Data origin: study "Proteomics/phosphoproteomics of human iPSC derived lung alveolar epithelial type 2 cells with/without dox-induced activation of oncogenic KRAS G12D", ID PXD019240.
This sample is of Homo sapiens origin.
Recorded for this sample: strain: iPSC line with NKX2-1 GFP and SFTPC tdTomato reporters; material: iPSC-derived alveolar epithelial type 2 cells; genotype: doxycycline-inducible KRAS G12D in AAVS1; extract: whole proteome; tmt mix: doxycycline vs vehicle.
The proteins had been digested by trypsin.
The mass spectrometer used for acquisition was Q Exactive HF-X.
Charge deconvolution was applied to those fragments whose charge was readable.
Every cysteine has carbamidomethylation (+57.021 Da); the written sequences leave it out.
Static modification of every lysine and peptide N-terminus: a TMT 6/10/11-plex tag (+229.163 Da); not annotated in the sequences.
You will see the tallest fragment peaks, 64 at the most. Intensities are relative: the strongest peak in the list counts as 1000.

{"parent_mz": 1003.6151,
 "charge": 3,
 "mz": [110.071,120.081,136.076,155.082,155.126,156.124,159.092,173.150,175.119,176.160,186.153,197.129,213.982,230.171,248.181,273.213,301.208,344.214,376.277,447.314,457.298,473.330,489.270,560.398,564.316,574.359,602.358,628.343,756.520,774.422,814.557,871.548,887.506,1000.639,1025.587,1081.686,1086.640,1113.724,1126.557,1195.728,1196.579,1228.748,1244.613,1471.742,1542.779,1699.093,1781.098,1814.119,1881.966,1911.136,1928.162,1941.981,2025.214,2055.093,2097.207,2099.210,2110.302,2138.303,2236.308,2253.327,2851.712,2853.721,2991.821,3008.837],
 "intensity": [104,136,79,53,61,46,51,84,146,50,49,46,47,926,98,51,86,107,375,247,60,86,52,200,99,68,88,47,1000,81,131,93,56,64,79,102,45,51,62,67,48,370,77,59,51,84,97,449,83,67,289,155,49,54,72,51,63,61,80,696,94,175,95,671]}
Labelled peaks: 376.277 y1 +K; 447.314 y2 +A; 560.398 y3 +L; 756.520 y5 +PV; 871.548 y6 +D; 1081.686 y8 +PL; 1195.728 y9 +N; 1781.098 y12 +LKD; 344.214 b1 +N; 457.298 b2 +L; 814.557 b3 +K; 1000.639 b4 +W; 1113.724 b5 +L; 1228.748 b6 +D; 1699.093 b8 +LK; 1814.119 b9 +D; 1928.162 b10 +N; 2025.214 b11 +P; 2138.303 b12 +L; 2253.327 b13 +D; 1911.136 b10-17; 2236.308 b13-17; 2110.302 a12; 3008.837 prec; 197.129 internal PV; 159.092 imm. W; 230.171 cleaved tag
Matches:
1. NLKWLDLKDNPLDPVLAK | 0.99
Modified residues: only the fixed ones
Monoisotopic mass: 3007.8246 Da
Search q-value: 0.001
Protein match: Leucine-rich repeat-containing protein 59 (LRRC59, Q96AG4)
Organism: Homo sapiens
Residues the ladder does not order: L7-K8, P14-V15